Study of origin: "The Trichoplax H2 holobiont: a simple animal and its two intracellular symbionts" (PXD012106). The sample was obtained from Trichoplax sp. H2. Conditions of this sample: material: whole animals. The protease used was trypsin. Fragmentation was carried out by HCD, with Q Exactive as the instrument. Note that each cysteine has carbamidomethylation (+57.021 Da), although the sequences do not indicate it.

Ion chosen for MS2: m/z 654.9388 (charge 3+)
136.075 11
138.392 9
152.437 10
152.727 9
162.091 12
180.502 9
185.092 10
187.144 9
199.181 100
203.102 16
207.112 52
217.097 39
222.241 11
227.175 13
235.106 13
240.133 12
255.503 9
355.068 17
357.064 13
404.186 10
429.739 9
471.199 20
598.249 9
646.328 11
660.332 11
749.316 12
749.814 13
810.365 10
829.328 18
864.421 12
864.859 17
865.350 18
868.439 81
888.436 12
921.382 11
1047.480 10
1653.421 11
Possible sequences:
#1 FSACSNSEDTTDEERSK 90%
Modified residues: only the fixed ones | Chemical formula: C76H119N23O36S | Explained intensity: 29% | Bonds covered: 5 of 16 | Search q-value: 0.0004 | Protein match: Nuclear cap-binding protein subunit 1 (TRIADDRAFT_54475, B3RS52) | Residues: 662-678 | Precursor neutral mass: 1961.795 Da | Stretches of unproven order: F1-S2, S5-T10, T11-R15, S16-K17
Assigned peaks: 864.421 -> y7, 749.316 -> y13²⁺, 829.328 -> y14²⁺, 864.859 -> y15²⁺, 235.106 -> b2, 865.350 -> b15²⁺, 217.097 -> b2-H2O, 207.112 -> a2, 749.814 -> y13²⁺+i